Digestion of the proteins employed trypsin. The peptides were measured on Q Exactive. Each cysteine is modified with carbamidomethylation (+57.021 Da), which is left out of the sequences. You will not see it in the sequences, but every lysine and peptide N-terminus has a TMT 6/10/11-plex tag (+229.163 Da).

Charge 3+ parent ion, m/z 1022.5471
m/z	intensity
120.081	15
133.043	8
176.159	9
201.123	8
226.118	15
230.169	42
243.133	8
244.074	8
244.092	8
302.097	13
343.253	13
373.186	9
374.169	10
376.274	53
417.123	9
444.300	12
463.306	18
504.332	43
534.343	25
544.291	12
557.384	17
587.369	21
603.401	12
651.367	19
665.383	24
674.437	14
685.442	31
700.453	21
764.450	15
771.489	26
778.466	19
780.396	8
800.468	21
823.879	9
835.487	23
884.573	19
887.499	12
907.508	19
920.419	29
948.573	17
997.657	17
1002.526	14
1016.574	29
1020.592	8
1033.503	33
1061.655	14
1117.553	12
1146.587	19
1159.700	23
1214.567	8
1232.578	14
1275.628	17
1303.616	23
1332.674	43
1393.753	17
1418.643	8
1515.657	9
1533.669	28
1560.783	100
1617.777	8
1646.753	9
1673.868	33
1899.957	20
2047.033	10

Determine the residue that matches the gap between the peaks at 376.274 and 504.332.
That is a gap of 128.058, so it matches glutamine (Q) (residue mass 128.059).

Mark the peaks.
* 376.274 = y1
* 504.332 = y2
* 603.401 = y3
* 674.437 = y4
* 1159.700 = y8
* 444.300 = b2
* 920.419 = b6
* 1033.503 = b7
* 1146.587 = b8
* 1275.628 = b9
* 1617.777 = b12
* 373.186 = int(PQF)
* 120.081 = imm. F
* 230.169 = intact tag

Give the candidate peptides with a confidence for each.
TLDDMDIIEVNEAFAPQFLAVQK
How sure: confident